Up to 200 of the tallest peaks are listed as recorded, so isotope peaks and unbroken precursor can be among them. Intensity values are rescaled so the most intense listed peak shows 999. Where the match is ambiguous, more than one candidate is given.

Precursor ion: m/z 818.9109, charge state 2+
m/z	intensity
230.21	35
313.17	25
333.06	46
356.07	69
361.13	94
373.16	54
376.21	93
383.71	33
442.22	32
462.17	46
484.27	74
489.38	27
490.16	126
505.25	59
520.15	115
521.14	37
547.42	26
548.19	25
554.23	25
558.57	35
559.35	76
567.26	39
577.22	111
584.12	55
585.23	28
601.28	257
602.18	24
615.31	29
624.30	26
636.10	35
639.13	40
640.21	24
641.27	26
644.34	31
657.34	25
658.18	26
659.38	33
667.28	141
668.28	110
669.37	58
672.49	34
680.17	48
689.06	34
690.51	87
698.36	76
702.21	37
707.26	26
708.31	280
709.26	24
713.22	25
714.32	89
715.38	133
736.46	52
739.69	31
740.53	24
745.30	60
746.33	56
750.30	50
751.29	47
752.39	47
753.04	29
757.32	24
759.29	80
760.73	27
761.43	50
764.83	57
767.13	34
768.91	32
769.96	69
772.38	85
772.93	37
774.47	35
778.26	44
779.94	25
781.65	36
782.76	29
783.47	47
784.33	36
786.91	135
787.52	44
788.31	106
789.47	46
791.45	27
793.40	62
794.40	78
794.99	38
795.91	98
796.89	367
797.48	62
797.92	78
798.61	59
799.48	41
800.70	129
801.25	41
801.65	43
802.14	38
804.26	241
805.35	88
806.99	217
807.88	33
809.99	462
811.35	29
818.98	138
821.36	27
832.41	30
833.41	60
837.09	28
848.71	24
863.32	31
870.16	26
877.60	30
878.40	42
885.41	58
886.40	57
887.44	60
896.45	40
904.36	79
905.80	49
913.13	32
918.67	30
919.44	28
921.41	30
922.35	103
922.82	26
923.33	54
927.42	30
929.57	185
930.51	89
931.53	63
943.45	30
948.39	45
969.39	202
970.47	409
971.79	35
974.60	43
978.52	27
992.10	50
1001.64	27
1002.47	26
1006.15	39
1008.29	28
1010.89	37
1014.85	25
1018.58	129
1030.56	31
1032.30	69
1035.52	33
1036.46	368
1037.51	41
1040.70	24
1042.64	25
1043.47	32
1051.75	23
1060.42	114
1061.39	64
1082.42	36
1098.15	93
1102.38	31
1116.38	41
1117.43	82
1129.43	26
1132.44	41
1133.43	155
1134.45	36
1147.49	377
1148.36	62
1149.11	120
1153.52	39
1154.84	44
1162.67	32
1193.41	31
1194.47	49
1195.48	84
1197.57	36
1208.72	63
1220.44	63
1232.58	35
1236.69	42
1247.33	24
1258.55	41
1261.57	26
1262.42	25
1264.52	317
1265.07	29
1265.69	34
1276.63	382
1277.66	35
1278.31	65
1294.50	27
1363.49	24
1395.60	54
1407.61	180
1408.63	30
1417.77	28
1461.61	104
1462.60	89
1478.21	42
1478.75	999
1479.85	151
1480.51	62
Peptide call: (tmt)-MESMITNPMPTR (prob. 99%)
Formula: C65[13C]4H118N17[15N]O21S3
Precursor mass error: +5.3 ppm
Bonds covered: 9 of 11
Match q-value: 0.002
Protein: Pyruvate kinase II (pykA, P21599)
Taxon: Escherichia coli
Measured neutral mass: 1635.807 Da
Specificity: one end was not made by the enzyme
Order taken from the database: P10-R12
Ion assignments:
361.13 b(1)
373.16 y(3)
490.16 b(2)
577.22 b(3)
601.28 y(5)
602.18 y(5) isotope
708.31 b(4)
709.26 b(4) isotope
715.38 y(6)
793.40 a(5)
809.99 parent-H2O++
821.36 b(5)
922.35 b(6)
929.57 y(8)
930.51 y(8) isotope
1036.46 b(7)
1037.51 b(7) isotope
1043.47 y(9)-NH3
1060.42 y(9)
1061.39 y(9) isotope
1133.43 b(8)
1134.45 b(8) isotope
1147.49 y(10)
1148.36 y(10) isotope
1258.55 y(11)-H2O
1264.52 b(9)
1276.63 y(11)
1277.66 y(11) isotope

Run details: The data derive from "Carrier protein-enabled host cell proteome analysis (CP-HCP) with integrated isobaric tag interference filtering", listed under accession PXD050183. This one is from Escherichia coli. The sample: strain: DH5-alpha; material: cell lysate digest; medium: LB broth. Enzyme: trypsin. Recorded with CID fragmentation (instrument: Orbitrap Fusion). The fragment scans are low resolution (about ±0.5 m/z).